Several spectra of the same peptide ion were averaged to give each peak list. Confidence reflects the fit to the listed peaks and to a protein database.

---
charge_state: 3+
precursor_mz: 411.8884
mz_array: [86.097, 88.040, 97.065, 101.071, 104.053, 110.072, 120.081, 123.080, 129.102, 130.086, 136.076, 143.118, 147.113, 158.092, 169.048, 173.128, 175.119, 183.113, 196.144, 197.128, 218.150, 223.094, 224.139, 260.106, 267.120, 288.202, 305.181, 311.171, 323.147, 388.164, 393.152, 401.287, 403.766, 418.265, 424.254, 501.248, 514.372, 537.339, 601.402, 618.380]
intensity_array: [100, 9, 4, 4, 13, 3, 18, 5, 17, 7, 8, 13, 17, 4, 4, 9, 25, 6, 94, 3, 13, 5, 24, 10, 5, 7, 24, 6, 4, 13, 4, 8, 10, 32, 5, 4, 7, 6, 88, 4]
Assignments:
* 147.11 = y1
* 218.15 = y2
* 305.18 = y3
* 418.27 = y4
* 618.38 = y6
* 260.11 = b2
* 388.16 = b3
* 501.25 = b4
* 129.10 = y1-H2O
* 130.09 = y1-NH3
* 86.10 = immonium L/I
* 88.04 = immonium D
* 101.07 = immonium Q
* 104.05 = immonium M
Interpretation: MQQLDSIISAK, very high, 99%
Source protein: Inner membrane lipoprotein DcrB (dcrB, P0AEE1)

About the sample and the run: The analysed material came from Escherichia coli. Note that fragmentation was by HCD.